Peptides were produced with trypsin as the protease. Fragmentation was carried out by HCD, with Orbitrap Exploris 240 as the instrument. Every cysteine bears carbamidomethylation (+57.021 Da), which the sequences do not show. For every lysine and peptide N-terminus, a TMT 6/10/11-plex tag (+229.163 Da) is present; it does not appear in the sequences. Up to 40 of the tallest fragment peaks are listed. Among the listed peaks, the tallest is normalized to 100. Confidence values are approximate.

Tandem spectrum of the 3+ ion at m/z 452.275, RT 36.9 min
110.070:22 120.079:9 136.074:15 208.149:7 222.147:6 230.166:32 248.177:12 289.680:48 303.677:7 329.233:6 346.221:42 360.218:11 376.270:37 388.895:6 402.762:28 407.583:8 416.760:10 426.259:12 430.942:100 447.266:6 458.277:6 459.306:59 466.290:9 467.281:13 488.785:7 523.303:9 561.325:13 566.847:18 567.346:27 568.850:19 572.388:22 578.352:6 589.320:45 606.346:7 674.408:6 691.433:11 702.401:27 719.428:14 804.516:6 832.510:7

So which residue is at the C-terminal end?
Lysine (K).

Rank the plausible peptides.
RGYLLM(ox)K
Confidence in the match: confident

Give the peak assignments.
136.074 = Imm-Y, 222.147 = b2++, 230.166 = tag ion, 303.677 = b3++, 360.218 = b4++, 376.270 = y1, 416.760 = b5++, 426.259 = b2-NH3, 430.942 = parent-CH4SO+++, 459.306 = y2-CH4SO, 523.303 = y2, 572.388 = y3-CH4SO, 578.352 = a3, 589.320 = b3-NH3, 606.346 = b3, 691.433 = a4, 702.401 = b4-NH3, 719.428 = b4, 804.516 = a5, 832.510 = b5

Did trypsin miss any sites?
Count: 1. Location: after R1.